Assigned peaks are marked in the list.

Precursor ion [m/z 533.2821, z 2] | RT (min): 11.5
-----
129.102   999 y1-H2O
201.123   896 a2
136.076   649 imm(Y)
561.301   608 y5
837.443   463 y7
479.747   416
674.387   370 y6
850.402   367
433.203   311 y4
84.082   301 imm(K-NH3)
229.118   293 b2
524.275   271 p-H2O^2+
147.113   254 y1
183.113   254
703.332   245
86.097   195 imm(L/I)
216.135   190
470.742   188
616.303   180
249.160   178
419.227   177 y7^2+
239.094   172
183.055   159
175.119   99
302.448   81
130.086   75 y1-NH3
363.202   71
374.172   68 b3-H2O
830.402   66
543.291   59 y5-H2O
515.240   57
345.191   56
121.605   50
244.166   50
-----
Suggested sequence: EVYIKNGDK
Probability correct: 99%
Modified residues: none; Formula: C47H76N12O16; Mass error: -0.5 ppm; Cleavages seen: 5 of 8; Taxon: Homo sapiens; Measured neutral mass: 1064.550 Da; Order taken from the database: E1-V2, N6-D8
Looks chimeric with: SKFSPENTR, 2+, precursor 533.27. Ions: 175.119 y1 | 216.135 b2 | 363.202 b3 | 616.303 y5 | 703.332 y6 | 850.402 y7

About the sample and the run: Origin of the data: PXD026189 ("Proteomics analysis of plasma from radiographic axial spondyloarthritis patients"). Source species: Homo sapiens. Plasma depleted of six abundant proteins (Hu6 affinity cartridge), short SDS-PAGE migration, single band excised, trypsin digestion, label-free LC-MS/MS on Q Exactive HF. Conditions of this sample: material: depleted plasma; treatment: adalimumab; clinical group: axial spondyloarthritis, non-responder. Proteins were cut into peptides with trypsin. Instrument of acquisition: Q Exactive HF.